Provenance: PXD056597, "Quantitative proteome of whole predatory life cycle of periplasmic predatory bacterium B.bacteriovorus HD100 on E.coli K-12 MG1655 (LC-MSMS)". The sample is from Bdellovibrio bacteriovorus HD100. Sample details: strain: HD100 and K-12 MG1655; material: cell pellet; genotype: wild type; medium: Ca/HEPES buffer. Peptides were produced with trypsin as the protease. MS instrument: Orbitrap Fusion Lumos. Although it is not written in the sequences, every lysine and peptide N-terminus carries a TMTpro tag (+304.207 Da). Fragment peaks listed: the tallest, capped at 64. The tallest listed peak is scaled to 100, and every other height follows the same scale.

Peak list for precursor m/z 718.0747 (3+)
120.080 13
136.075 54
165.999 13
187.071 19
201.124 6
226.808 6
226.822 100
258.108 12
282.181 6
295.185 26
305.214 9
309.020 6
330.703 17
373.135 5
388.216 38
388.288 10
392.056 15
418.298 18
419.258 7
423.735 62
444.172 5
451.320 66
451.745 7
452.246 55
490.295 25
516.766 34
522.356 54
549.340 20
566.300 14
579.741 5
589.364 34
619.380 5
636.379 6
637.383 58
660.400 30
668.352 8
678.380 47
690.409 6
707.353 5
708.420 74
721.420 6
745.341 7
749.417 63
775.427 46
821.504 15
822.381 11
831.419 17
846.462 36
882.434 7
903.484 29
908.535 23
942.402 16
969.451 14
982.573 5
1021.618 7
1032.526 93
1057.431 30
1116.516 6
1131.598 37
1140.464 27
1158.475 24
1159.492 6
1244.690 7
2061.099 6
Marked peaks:
451.320,y(1) +K
522.356,y(2) +A
637.383,y(3) +D
708.420,y(4) +A
821.504,y(5) +L
908.535,y(6) +S
1021.618,y(7) +I
419.258,b(1) +N
490.295,b(2) +A
589.364,b(3) +V
660.400,b(4) +A
775.427,b(5) +D
846.462,b(6) +A
903.484,b(7) +G
1032.526,b(8) +E
1131.598,b(9) +V
1244.690,b(10) +I
690.409,y(4)-H2O
187.071,internal-AD
201.124,internal-IS
258.108,internal-ADA
373.135,internal-DAGE
305.214,whole tag
Putative peptide: NAVADAGEVISLADAK - very high, 99%
Modified residues: only the fixed ones
Formula: C81[13C]14H160N20[15N]4O31
Precursor mass error: -0.5 ppm
Share of listed intensity explained: 45%
Bonds covered: 15 of 15
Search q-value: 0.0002
From protein: Iron-regulated protein frpA (frpA, Q6MNW7)
Protein positions: 522-537
Taxon: Bdellovibrio bacteriovorus
Measured neutral mass: 2151.202 Da
Residues whose order the peaks leave open: none